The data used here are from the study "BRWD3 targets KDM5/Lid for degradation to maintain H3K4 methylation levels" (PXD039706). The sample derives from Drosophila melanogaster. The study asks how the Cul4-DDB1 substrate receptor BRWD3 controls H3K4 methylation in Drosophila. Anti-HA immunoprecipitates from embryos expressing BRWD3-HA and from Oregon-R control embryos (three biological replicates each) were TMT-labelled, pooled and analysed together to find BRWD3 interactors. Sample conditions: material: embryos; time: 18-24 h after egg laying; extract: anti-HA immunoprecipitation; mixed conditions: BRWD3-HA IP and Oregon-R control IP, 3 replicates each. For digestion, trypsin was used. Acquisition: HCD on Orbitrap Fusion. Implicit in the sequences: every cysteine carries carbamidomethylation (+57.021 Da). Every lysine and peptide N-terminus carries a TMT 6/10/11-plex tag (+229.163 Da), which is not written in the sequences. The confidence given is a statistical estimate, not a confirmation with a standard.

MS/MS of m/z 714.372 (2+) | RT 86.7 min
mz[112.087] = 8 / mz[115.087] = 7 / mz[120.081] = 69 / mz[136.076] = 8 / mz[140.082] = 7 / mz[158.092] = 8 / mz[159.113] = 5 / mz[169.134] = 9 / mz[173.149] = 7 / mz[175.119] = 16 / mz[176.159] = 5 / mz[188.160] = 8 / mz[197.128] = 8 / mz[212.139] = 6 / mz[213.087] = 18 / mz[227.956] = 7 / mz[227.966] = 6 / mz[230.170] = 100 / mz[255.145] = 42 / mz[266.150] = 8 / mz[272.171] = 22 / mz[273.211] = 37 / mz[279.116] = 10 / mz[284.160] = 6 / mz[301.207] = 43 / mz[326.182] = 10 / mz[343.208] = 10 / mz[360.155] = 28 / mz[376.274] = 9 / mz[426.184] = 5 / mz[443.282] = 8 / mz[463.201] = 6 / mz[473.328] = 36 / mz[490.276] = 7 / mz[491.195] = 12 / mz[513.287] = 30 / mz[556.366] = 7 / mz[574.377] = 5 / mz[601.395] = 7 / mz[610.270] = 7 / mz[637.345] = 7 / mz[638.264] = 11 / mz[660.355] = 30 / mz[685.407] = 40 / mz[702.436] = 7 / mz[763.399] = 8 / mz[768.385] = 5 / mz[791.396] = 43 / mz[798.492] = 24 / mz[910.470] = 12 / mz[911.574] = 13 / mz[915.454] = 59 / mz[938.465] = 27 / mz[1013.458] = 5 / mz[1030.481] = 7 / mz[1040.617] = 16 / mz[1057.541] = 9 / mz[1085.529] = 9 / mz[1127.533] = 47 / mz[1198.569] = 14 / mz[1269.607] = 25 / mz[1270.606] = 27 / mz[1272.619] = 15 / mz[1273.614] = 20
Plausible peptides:
1. APDFMFFAPR (99%)
PTMs: only the fixed ones | Share of listed intensity explained: 66% | Precursor neutral mass: 1426.729 Da | Residues whose order the peaks leave open: none
Fragment ions: 112.087 (immonium R-NH3) | 120.081 (immonium F) | 158.092 (y1-NH3) | 175.119 (y1) | 213.087 (internal PD) | 230.170 (cleaved tag) | 255.145 (y2-NH3) | 272.171 (y2) | 273.211 (a1) | 279.116 (internal FM) | 301.207 (b1) | 326.182 (y3-NH3) | 343.208 (y3) | 360.155 (internal PDF) | 426.184 (internal FMF) | 490.276 (y4) | 491.195 (internal PDFM) | 513.287 (b3) | 637.345 (y5) | 638.264 (internal PDFMF) | 660.355 (b4) | 763.399 (a5) | 768.385 (y6) | 791.396 (b5) | 910.470 (a6) | 915.454 (y7) | 938.465 (b6) | 1013.458 (y8-NH3) | 1030.481 (y8) | 1057.541 (a7) | 1085.529 (b7) | 1127.533 (y9)